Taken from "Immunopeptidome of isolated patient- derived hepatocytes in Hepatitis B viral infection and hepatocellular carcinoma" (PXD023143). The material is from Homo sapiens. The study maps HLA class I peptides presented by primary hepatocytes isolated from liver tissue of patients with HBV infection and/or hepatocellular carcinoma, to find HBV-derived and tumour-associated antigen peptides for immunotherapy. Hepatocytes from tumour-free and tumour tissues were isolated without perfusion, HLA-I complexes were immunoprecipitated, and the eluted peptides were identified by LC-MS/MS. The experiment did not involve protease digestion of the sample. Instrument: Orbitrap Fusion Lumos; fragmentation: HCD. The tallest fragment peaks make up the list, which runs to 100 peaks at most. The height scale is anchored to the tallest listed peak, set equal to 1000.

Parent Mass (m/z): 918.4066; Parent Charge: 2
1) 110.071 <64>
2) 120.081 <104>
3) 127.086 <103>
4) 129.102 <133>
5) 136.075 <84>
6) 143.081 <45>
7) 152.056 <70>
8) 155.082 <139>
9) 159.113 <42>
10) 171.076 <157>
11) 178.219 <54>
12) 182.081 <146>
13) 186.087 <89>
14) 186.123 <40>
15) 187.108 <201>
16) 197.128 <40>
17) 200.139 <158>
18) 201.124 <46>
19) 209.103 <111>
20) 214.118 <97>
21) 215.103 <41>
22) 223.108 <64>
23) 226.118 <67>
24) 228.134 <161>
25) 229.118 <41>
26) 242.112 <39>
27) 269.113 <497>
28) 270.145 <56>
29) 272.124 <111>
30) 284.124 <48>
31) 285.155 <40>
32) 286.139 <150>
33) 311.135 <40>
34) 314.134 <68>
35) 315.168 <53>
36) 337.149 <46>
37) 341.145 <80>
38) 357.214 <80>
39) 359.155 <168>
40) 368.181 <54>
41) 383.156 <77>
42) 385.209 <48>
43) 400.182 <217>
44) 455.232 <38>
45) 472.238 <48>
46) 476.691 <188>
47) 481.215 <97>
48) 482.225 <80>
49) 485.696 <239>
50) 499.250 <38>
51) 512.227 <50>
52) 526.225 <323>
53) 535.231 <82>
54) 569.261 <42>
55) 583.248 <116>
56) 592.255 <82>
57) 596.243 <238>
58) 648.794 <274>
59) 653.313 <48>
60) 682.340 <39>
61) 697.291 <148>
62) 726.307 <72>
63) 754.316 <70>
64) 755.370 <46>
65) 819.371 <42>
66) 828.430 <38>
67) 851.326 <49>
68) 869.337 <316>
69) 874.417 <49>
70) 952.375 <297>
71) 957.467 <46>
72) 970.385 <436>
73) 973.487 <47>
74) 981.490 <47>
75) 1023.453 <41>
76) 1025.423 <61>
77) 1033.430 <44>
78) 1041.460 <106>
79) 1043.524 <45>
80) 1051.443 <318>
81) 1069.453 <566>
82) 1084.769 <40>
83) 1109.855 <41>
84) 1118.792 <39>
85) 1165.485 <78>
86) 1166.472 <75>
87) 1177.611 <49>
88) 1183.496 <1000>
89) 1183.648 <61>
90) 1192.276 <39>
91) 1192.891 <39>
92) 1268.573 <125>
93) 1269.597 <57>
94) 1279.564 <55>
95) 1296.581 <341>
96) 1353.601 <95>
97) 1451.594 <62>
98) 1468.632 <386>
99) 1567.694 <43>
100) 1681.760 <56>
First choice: HAGSGADTGDTVNIGDVSY [near certain, 99%]
Modifications: none | Chemical formula: C75H114N22O32 | Theoretical neutral mass: 1834.7969 Da | Mass error: +0.9 ppm | Share of listed intensity explained: 74% | Bonds covered: 14 of 18 | Order not fixed by the main ion series: H1-A2, G3-A6
Ion assignments: 1183.496: b13 | 1069.453: b12 | 269.113: y2 | 970.385: b11 | 1468.632: b16 | 1296.581: b14 | 526.225: b12-18^2 | 1051.443: b12-18 | 869.337: b10 | 952.375: b11-18 | 648.794: b14^2 | 485.696: b11^2 | 596.243: b7 | 400.182: internal NIGD | 187.108: internal VS | 476.691: b11-18^2 | 359.155: internal GDVS | 228.134: internal NI | 200.139: internal NI-28 | 286.139: internal IGD | 697.291: b8 | 182.081: y1 | 583.248: b13-18^2 | 209.103: b2 | 272.124: internal GDV | 1041.460: a12 | 481.215: b6 | 214.118: internal VN | 1353.601: b15 | 136.075: imm. Y | 535.231: b12^2 | 592.255: b13^2 | 1165.485: b13-18 | 1166.472: b13-17 | 726.307: b16-17^2 | 754.316: b9 | 110.071: imm. H | 1451.594: b16-17 | 1279.564: b14-17 | 368.181: y3 | 315.168: internal TVN | 851.326: b10-18 | 385.209: internal IGDV | 653.313: y6 | 201.124: internal TV | 1567.694: b17 | 159.113: internal VS-28 | 215.103: internal DV | 186.123: internal VN-28 | 285.155: internal NIG